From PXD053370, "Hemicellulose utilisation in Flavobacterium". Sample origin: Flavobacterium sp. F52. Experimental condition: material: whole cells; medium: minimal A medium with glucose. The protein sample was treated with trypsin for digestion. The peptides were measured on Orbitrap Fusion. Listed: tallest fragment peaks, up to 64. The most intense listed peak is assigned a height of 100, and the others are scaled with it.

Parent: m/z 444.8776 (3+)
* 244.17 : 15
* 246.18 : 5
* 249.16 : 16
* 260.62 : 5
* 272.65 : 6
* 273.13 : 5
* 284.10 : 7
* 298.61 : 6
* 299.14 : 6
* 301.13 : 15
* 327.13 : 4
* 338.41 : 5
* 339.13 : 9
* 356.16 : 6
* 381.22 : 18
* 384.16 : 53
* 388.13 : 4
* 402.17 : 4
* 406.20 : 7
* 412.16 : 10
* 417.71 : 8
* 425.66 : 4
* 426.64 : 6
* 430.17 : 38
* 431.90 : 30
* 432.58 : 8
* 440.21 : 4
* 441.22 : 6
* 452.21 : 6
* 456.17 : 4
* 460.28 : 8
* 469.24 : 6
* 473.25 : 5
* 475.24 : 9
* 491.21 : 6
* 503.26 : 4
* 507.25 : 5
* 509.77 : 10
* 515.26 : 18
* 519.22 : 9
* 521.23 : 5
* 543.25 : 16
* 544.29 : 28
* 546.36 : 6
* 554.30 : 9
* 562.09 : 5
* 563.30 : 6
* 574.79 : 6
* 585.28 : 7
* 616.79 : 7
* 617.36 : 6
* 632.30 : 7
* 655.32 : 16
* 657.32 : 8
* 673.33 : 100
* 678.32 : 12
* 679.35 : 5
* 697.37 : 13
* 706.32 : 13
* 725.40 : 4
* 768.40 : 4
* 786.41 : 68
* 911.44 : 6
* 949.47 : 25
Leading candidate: YGYYIEYHPK
ID confidence: 99%
Modifications: none
Molecular formula: C66H85N13O17
Calculated monoisotopic mass: 1331.6186 Da
Bonds covered: 7 of 9
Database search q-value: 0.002
Order not fixed by the main ion series: G2-Y3, P9-K10
Fragment assignments: y2+ = 244.17, y4++ = 272.65, internal-YH-CO = 273.13, internal-YY-CO = 299.14, internal-YH = 301.13, internal-YY = 327.13, a3+ = 356.16, y3+ = 381.22, b3+ = 384.16, internal-YIE = 406.20, internal-EYH-H2O = 412.16, internal-EYH = 430.17, internal-YYI = 440.21, y7++ = 475.24, internal-IEYH = 543.25, y4+ = 544.29, y9++ = 585.28, y5-H2O+ = 655.32, y5+ = 673.33, y6-H2O+ = 768.40, y6+ = 786.41, y7+ = 949.47